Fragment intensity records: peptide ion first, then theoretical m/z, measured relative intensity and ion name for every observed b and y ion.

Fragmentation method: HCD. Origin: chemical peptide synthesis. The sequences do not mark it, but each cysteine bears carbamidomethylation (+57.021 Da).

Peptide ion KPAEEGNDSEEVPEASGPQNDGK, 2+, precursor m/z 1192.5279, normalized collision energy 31
204.134 12 y2+
226.155 5 b2+
297.192 4 b3+
319.161 9 y3+
426.235 3 b4+
433.204 13 y4+
555.277 9 b5+
561.263 3 y5+
658.315 18 y6+
715.337 30 y7+
726.342 4 b7+
802.369 27 y8+
841.369 17 b8+
873.406 20 y9+
928.401 2 b9+
1002.449 2 y10+
1057.443 6 b10+
1099.501 100 y11+
1128.480 4 y22++
1186.486 18 b11+
1198.570 9 y12+
1285.554 61 b12+
1327.612 6 y13+
1511.650 5 b14+
1543.687 7 y15+
1582.687 7 b15+
1669.719 6 b16+
1726.740 3 b17+

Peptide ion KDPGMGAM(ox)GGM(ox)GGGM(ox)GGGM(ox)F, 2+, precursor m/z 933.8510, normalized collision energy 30
244.129 100 b2+
313.122 60 y2+
370.143 24 y3+
398.203 21 b4+
484.186 57 y5+
529.244 81 b5+
586.265 25 b6+
618.744 15 b14++
631.221 17 y6+
657.302 51 b7+
688.243 33 y7+
745.264 17 y8+
749.283 15 b17++
777.794 52 b18++
802.286 43 y9+
804.338 48 b8+
851.312 20 b19++
861.359 28 b9+
918.381 13 b10+
1063.364 23 y12+
1065.416 27 b11+
1236.481 14 b14+

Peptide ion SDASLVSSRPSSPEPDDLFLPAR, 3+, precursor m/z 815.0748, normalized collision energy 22
175.119 3 y1+
203.066 10 b2+
274.103 12 b3+
343.209 10 y3+
361.135 13 b4+
456.293 6 y4+
474.219 20 b5+
522.280 37 y9++
573.288 19 b6+
603.361 10 y5+
635.327 18 y11++
636.315 3 b13++
660.320 5 b7+
678.843 4 y12++
700.836 8 b14++
716.445 6 y6+
770.886 19 y14++
848.936 11 y15++
892.452 26 y16++
903.453 15 b9+
920.932 7 b18++
935.968 100 y17++
985.503 74 y18++
1042.045 22 y19++
1043.552 22 y9+
1051.008 4 b20++
1085.561 11 y20++
1121.079 4 y21++
1174.570 11 b12+
1269.647 3 y11+
1400.665 10 b14+

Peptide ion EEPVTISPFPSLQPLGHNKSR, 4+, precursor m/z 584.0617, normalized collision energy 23
175.119 1 y1+
259.092 4 b2+
445.249 31 y12+++
454.757 3 y8++
494.272 2 y13+++
518.786 2 y9++
526.623 21 y14+++
555.634 16 y15+++
575.328 4 y10++
618.844 6 y11++
641.348 2 y5+
667.370 100 y12++
669.345 5 b6+
692.385 7 y19+++
740.905 8 y13++
756.377 8 b7+
789.431 17 y14++
832.947 5 y15++
853.430 3 b8+
889.489 1 y16++
908.506 3 y8+
940.013 2 y17++
1000.499 2 b9+

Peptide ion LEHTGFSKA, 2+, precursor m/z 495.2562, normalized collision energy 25
218.150 6 y2+
243.134 16 b2+
305.182 5 y3+
374.193 100 y7++
380.193 17 b3+
438.714 19 y8++
450.732 32 b8++
452.250 3 y4+
481.241 12 b4+
509.272 15 y5+
538.262 4 b5+
610.320 22 y6+
685.330 11 b6+
747.378 32 y7+
772.362 27 b7+
876.421 6 y8+
900.457 3 b8+